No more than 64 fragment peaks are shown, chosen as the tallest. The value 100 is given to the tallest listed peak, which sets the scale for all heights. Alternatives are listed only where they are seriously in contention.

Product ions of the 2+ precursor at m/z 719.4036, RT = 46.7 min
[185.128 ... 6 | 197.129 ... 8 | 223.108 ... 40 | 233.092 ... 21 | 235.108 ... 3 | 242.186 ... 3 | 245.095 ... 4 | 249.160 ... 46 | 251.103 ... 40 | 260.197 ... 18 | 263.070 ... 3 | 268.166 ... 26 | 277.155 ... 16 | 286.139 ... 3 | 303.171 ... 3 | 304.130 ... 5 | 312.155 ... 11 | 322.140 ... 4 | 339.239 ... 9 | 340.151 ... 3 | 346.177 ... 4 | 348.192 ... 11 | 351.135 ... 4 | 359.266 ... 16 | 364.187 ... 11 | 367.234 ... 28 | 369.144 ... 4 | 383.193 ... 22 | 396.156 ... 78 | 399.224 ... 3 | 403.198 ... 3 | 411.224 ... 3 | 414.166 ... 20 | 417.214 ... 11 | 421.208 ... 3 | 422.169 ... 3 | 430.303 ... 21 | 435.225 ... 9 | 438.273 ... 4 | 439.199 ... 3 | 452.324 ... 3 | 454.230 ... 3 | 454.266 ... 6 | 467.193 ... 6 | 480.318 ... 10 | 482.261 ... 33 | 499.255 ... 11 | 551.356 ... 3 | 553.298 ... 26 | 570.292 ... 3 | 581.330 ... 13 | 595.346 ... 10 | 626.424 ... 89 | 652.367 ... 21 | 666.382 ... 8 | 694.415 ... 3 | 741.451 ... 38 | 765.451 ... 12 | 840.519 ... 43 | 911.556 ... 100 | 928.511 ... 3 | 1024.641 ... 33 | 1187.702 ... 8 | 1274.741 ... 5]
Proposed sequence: YSYIAVDPVAVLK
Confidence: 99%
Mods: none | Molecular formula: C69H108N14O19 | Mass error: +0.8 ppm | Share of listed intensity explained: 77% | Bond coverage: 10 of 12 | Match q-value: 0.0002 | Species: Chlorobaculum tepidum
Peak annotations:
185.128	int(IA)
197.129	int(PV)
223.108	a2
233.092	b2-H2O
242.186	y2-H2O
249.160	int(YI-CO)
251.103	b2
260.197	y2
268.166	int(PVA)
277.155	int(YI)
286.139	int(AVD)
312.155	int(VDP)
346.177	int(SYI-H2O)
348.192	int(YIA)
359.266	y3
364.187	int(SYI)
367.234	int(PVAV)
383.193	int(AVDP)
396.156	b3-H2O
399.224	int(IAVD)
411.224	int(VDPV)
414.166	b3
430.303	y4
435.225	int(SYIA)
480.318	int(PVAVL)
626.424	y6
741.451	y7
840.519	y8
911.556	y9
1024.641	y10
1187.702	y11
1274.741	y12

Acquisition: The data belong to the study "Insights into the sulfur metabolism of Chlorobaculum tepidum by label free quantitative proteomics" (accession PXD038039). Sample: Chlorobaculum tepidum TLS. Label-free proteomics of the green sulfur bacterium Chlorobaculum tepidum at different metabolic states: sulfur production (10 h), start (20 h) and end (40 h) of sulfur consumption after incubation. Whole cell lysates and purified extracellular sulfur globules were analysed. Conditions of this sample: material: extracellular sulfur globules; time: 40 hours post incubation. Peptides were produced with trypsin as the protease. Fragmented by HCD.